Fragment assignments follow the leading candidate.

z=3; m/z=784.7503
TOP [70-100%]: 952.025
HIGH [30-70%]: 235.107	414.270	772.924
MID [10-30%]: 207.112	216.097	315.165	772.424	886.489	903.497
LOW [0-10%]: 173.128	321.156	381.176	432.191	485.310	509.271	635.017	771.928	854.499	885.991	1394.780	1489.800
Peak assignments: 207.112 = a2; 216.097 = internal-SQ; 235.107 = b2; 315.165 = internal-ADK; 381.176 = internal-PPAD; 414.270 = y4; 432.191 = b4-H2O; 485.310 = y5; 509.271 = internal-PPADK; 903.497 = y17 2+; 952.025 = y18 2+; 1394.780 = y13
Peptide matches:
#1 YASQPPADKPVC[Carbamidomethyl]IALQQAPLGK: high, 90%
Chemical formula: C105H170N28O31S; Theoretical neutral mass: 2351.2308 Da; Error: -0.7 ppm; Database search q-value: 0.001; Source protein: Uncharacterized protein (PP_1795, Q88LY1); Position in protein: 29-50; Species: Pseudomonas putida

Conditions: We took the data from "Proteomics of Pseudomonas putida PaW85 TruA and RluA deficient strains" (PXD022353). The sample is from Pseudomonas putida KT2440. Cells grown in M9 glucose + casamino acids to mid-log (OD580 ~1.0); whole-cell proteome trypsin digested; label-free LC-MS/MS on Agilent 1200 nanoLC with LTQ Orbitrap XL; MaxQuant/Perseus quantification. The sample: strain: PaW85 (KT2440 isogenic); material: whole cells; genotype: wild type; medium: M9 glucose + casamino acids; time: mid-log phase. Protein digestion was performed with trypsin. Which instrument? LTQ Orbitrap XL.